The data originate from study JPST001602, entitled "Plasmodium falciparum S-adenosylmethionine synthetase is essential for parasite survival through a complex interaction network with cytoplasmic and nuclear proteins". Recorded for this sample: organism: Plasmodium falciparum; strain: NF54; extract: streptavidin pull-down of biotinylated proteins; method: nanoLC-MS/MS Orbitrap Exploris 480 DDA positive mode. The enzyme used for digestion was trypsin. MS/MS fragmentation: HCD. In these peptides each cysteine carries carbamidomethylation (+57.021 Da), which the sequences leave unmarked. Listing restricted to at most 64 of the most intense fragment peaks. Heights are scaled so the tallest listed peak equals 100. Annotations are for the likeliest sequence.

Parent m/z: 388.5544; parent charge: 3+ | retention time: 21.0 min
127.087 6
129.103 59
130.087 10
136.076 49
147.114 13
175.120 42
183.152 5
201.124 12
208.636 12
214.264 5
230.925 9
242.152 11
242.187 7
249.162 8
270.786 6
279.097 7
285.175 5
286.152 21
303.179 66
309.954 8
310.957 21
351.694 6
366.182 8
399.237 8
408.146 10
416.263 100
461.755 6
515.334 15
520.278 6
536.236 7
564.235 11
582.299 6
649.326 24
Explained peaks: 175.120 = y1; 303.179 = y2; 416.263 = y3; 208.636 = y3^2+; 515.334 = y4; 242.187 = b2; 520.278 = b4; 649.326 = b5; 286.152 = y2-NH3; 399.237 = y3-NH3; 366.182 = b6-NH3^2+; 242.152 = int(IQ); 279.097 = int(YD); 536.236 = int(KYDE); 136.076 = imm Y
Candidate: LKYDEVIQR
Confidence in the match: 0.98
Mods: none; Molecular formula: C52H86N14O16; Theoretical neutral mass: 1162.6346 Da; Share of listed intensity explained: 65%; Cleavages seen: 6 of 8; Measured neutral mass: 1162.641 Da; Order not shown by the fragments: L1-K2, Y3-D4